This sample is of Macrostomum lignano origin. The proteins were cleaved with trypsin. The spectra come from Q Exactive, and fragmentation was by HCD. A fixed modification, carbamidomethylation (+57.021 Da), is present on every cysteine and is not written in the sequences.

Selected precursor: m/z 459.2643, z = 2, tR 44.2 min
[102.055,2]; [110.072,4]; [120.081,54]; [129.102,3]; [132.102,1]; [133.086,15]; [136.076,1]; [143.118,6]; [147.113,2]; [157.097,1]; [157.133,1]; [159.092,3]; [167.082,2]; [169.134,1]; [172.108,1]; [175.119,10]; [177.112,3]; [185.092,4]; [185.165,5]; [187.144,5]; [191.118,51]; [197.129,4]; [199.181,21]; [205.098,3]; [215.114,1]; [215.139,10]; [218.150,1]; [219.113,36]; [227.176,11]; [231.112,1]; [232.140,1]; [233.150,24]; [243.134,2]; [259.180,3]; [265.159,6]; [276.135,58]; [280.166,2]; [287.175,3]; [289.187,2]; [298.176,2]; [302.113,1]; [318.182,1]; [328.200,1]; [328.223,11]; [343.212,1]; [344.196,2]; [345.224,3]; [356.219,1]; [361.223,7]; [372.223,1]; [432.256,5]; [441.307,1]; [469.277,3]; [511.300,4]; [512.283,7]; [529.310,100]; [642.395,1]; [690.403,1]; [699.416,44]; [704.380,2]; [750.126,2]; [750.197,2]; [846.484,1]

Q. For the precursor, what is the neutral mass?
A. Neutral mass: 916.514 Da; formula: (m/z − 1.00728) × 2.

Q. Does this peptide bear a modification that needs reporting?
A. None.

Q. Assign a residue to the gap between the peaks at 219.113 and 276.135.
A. The separation is 57.022, consistent with glycine (G) at residue mass 57.021.

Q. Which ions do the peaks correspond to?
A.
- 175.119: y1 +R
- 232.140: y2 +G
- 345.224: y3 +I
- 432.256: y4 +S
- 529.310: y5 +P
- 265.159: y5(2+)
- 642.395: y6 +L
- 699.416: y7 +G
- 846.484: y8 +F
- 219.113: b2 +AF
- 276.135: b3 +G
- 215.114: y2-NH3
- 328.200: y3-NH3
- 511.300: y5-H2O
- 512.283: y5-NH3
- 191.118: a2
- 157.097: PS-CO internal
- 167.082: PS-H2O internal
- 185.092: PS internal
- 205.098: FG internal
- 280.166: LPS-H2O internal
- 298.176: LPS internal
- 318.182: FGL internal
- 120.081: immonium F

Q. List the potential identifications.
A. AFGLPSIGR, probability 99%

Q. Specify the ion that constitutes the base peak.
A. Identity of m/z 529.310: y5 - the last 5 residues (PSIGR), charge 1+.

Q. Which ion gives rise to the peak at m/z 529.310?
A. m/z 529.310 is assigned as y5, that is, the last 5 residues (PSIGR), charge 1+.

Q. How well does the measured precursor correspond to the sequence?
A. The theoretical m/z is 459.2638, which gives an error of +1.1 ppm.